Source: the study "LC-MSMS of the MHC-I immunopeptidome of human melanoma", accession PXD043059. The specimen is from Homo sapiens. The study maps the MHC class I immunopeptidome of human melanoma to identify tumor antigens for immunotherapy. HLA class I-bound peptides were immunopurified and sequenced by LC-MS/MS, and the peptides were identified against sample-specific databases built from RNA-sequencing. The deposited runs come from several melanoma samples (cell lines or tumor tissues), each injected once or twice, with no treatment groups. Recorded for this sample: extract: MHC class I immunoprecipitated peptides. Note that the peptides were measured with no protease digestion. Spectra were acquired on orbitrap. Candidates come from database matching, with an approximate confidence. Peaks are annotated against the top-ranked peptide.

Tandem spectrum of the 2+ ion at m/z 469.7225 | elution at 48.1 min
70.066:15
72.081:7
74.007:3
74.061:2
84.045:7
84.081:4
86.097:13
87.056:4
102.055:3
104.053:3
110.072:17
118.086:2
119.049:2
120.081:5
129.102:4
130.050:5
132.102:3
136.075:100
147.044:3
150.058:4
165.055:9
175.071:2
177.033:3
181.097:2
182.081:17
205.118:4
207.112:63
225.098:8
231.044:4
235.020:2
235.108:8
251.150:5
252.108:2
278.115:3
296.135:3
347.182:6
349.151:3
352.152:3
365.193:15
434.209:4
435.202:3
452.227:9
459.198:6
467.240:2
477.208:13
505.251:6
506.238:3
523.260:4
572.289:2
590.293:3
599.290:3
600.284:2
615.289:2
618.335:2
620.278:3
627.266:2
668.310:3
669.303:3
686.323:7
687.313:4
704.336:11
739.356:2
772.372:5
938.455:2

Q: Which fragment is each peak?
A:
182.08	y1
477.21	y4
590.29	y5
704.34	y6
434.21	y7(2+)
235.11	b2
349.15	b3
599.29	b5
686.32	b6
459.20	y4-H2O
572.29	y5-H2O
687.31	y6-NH3
668.31	b6-H2O
669.30	b6-NH3
739.36	b7-H2O
207.11	a2
225.10	internal HS
251.15	internal LH
278.12	internal YN
296.14	internal HSA
365.19	internal NLH
452.23	internal NLHS
86.10	immonium L/I
87.06	immonium N
110.07	immonium H
136.08	immonium Y

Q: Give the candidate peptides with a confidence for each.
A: AYNLHSAY
P(correct): 99%
Next best: -

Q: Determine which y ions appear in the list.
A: y1, y4, y5, y6 and y7.

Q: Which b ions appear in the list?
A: b2, b3, b5 and b6.